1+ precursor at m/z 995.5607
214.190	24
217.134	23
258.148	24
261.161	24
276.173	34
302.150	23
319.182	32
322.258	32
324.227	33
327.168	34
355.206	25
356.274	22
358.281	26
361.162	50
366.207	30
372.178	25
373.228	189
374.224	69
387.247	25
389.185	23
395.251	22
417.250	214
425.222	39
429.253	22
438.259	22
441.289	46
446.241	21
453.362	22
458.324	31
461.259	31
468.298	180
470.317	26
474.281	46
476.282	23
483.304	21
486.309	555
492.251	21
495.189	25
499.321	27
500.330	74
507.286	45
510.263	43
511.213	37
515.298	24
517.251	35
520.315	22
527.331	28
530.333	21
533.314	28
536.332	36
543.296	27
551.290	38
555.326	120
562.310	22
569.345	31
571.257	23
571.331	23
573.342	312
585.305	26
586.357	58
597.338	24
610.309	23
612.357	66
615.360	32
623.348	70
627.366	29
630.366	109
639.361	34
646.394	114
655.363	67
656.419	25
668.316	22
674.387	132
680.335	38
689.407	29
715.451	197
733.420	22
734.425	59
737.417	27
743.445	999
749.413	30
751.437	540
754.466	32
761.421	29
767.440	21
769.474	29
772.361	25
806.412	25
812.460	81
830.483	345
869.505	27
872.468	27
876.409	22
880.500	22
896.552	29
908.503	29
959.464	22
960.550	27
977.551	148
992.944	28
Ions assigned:
- a2, 217.13
- int. LSG, 258.15
- int. FK, 276.17
- y3, 366.21
- b3, 373.23
- b4-H2O, 468.30
- b4, 486.31
- y5-H2O, 492.25
- y5, 510.26
- b5-H2O, 555.33
- b5, 573.34
- b6-H2O, 612.36
- y6, 623.35
- b6, 630.37
- a7, 715.45
- y7-H2O, 733.42
- y7-NH3, 734.43
- b7, 743.45
- y7, 751.44
- b8-H2O, 812.46
- b8, 830.48
- y8-H2O, 880.50
- precursor-H2O, 977.55
Call: PFKLSGLSF
Reliability: 0.99
Modifications: none; Chemical formula: C49H74N10O12; Calculated mass: 994.5488 Da; Backbone bonds with an ion: 7 of 8; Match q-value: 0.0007; Protein: MARCKS-related protein (MARCKSL1, P49006); Observed mass: 994.553 Da

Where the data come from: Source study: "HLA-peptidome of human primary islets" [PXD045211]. Species sampled: Homo sapiens. Experimental condition: material: pancreatic islets; clinical group: non-diabetic donor; treatment: none (untreated); extract: HLA class I-bound peptides (W6/32 immunoprecipitation). Undigested sample; no protease applied. Spectra were acquired on timsTOF SCP.